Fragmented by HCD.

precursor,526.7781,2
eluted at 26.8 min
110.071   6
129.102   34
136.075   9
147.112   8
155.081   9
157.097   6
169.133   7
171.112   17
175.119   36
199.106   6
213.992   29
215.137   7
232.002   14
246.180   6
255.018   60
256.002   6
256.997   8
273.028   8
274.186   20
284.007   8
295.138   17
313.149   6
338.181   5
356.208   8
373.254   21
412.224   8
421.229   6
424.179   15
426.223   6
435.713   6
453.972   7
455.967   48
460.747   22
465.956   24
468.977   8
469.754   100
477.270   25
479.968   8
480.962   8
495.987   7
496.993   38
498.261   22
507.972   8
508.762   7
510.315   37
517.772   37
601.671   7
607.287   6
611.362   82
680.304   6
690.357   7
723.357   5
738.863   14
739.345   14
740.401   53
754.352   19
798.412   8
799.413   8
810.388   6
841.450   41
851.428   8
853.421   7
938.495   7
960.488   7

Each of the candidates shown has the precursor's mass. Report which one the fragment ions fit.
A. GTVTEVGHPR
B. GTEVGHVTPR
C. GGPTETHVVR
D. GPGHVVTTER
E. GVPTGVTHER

GGPTETHVVR, labeled C. Count of matched b and y ions: 2 for A, 2 for B, 13 for C, 5 for D and 5 for E.

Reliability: 99%
Ions assigned: y1 = 175.119; y2 = 274.186; y3 = 373.254; y4 = 510.315; y5 = 611.362; y6 = 740.401; y7 = 841.450; y7(2+) = 421.229; y8 = 938.495; y8(2+) = 469.754; y9(2+) = 498.261; b4 = 313.149; b7 = 680.304; y7-18(2+) = 412.224; y8-18(2+) = 460.747; b4-18 = 295.138; b5-18 = 424.179; p-18(2+) = 517.772; int. GP = 155.081; int. PT-28 = 171.112; int. PT = 199.106; int. THV = 338.181; imm(H) = 110.071